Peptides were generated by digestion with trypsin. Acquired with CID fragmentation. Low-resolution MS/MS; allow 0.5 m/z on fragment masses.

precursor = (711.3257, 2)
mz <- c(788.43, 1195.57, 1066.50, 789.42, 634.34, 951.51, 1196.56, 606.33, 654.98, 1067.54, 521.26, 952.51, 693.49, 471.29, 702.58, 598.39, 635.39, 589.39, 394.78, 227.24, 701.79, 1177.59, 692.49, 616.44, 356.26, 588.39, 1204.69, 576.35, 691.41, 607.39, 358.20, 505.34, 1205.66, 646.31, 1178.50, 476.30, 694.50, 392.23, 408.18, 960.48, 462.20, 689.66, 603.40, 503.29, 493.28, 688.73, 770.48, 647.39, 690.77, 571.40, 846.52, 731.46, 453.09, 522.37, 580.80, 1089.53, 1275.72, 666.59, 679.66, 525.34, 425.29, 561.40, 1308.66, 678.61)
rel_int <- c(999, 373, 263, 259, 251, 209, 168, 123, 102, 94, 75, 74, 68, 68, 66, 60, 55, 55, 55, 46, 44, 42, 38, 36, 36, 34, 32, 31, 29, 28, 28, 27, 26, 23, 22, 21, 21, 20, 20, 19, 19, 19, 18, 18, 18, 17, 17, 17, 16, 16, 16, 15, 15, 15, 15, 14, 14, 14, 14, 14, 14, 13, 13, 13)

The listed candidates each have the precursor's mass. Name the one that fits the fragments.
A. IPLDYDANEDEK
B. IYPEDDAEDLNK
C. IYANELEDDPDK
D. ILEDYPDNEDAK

Select D (ILEDYPDNEDAK).

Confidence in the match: 99%
Fragment ions: y5+ (576.35) | y6+ (691.41) | y7+ (788.43) | y7++ (394.78) | y8+ (951.51) | y8++ (476.30) | y9+ (1066.50) | y10+ (1195.57) | y10++ (598.39) | y11++ (654.98) | b2+ (227.24) | b3+ (356.26) | b4+ (471.29) | b5+ (634.34) | b6+ (731.46) | b8+ (960.48) | b9+ (1089.53) | b10+ (1204.69) | y10-H2O+ (1177.59) | y10-H2O++ (589.39) | b5-H2O+ (616.44) | a5+ (606.33) | parent-H2O++ (702.58) | b5+ M+1 (635.39) | y7+ M+1 (789.42) | y8+ M+1 (952.51) | y9+ M+1 (1067.54) | y10+ M+1 (1196.56) | b10+ M+1 (1205.66)